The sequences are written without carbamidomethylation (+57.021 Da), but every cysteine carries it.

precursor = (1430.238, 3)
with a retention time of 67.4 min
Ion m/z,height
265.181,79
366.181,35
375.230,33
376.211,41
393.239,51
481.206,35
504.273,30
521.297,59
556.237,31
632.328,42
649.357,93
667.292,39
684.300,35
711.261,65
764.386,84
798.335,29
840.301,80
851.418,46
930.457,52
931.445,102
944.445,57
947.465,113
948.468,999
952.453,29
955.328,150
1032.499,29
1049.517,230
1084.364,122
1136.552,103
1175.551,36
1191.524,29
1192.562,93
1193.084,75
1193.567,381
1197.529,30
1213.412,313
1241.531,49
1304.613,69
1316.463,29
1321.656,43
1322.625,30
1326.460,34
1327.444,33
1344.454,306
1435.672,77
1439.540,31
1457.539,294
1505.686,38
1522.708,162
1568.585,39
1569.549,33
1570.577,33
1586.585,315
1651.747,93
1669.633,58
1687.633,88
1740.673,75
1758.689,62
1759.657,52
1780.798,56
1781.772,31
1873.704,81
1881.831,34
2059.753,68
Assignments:
265.181 → y(2)
366.181 → b(3)
375.230 → y(3)-H2O
376.211 → y(3)-NH3
393.239 → y(3)
481.206 → b(4)
504.273 → y(4)-NH3
521.297 → y(4)
556.237 → int. PSDQQ
632.328 → y(5)-NH3
649.357 → y(5)
684.300 → int. PSDQQQ
711.261 → b(6)
764.386 → y(6)
840.301 → b(7)
851.418 → y(7)
930.457 → y(8)-H2O
931.445 → y(8)-NH3
948.468 → y(8)
955.328 → b(8)
1032.499 → y(9)-NH3
1049.517 → y(9)
1084.364 → b(9)
1136.552 → y(10)
1175.551 → y(11)-H2O
1193.567 → y(11)
1213.412 → b(10)
1304.613 → y(12)-NH3
1316.463 → a(11)
1326.460 → b(11)-H2O
1344.454 → b(11)
1435.672 → y(13)
1439.540 → b(12)-H2O
1457.539 → b(12)
1505.686 → y(14)-NH3
1522.708 → y(14)
1568.585 → b(13)-H2O
1586.585 → b(13)
1651.747 → y(15)
1669.633 → b(14)-H2O
1687.633 → b(14)
1740.673 → b(15)-H2O
1758.689 → b(15)
1780.798 → y(16)
1873.704 → b(16)
1881.831 → y(17)
2059.753 → b(18)
Possible peptides:
1. DLHDDDEDEEMLETADGESM(ox)NTEESNQGSTPSDQQQNK(+4) - 0.99
Modifications: oxidation on M20 and a SILAC label on K38
Chemical formula: C165H250[2H]4N48O82S2
Calculated monoisotopic mass: 4287.6874 Da
Intensity explained: 87%
Cleavages seen: 29 of 37
Neutral mass: 4287.692 Da
Residues whose order the peaks leave open: D1-H3, G17-E18, S19-N21, N26-Q27, N37-K38

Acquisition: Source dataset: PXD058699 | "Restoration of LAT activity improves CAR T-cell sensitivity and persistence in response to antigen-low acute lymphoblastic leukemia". The sample is from Homo sapiens. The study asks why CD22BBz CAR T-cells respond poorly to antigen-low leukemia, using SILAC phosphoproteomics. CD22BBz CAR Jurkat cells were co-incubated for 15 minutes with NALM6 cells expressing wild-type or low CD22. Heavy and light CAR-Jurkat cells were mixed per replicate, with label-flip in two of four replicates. Proteins were subjected to digestion with trypsin. The fragmentation method was HCD, and the measurements were made on Q Exactive HF-X.